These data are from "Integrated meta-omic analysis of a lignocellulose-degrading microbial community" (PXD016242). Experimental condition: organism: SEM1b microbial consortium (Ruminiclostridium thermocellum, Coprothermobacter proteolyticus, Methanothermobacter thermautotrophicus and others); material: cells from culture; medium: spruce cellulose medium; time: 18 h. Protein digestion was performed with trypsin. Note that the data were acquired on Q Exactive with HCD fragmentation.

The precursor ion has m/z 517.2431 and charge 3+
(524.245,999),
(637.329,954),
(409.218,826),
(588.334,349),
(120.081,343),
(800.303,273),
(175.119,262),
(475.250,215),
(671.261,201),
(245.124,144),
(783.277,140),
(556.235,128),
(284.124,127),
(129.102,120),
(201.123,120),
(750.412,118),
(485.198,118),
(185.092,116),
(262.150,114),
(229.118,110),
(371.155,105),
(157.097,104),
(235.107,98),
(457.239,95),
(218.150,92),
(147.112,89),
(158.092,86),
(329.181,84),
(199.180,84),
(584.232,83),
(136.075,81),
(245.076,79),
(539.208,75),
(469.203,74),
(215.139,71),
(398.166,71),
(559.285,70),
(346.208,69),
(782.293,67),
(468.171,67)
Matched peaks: 175.119 y1 | 262.150 y2 | 409.218 y3 | 524.245 y4 | 637.329 y5 | 750.412 y6 | 185.092 b2 | 371.155 b4 | 485.198 b5 | 556.235 b6 | 671.261 b7 | 800.303 b8 | 158.092 y1-NH3 | 245.124 y2-NH3 | 468.171 b5-NH3 | 539.208 b6-NH3 | 782.293 b8-H2O | 783.277 b8-NH3 | 157.097 a2 | 201.123 internal LD-CO | 229.118 internal LD | 235.107 internal FS | 245.076 internal DE | 284.124 internal PAD | 398.166 internal PADN | 469.203 internal PADNA | 584.232 internal PADNAD | 120.081 Imm-F
Proposed sequence: SPADNADEILDFSR (prob. 0.98)
Molecular formula: C65H100N18O26
Precursor mass error: +1.2 ppm
Backbone bonds with an ion: 11 of 13
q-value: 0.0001
From protein: YvlB/LiaX N-terminal domain-containing protein (Cthe_2130, A3DHA6)
Protein positions: 203-216
Measured neutral mass: 1548.707 Da
Stretches of unproven order: S1-P2, A3-D4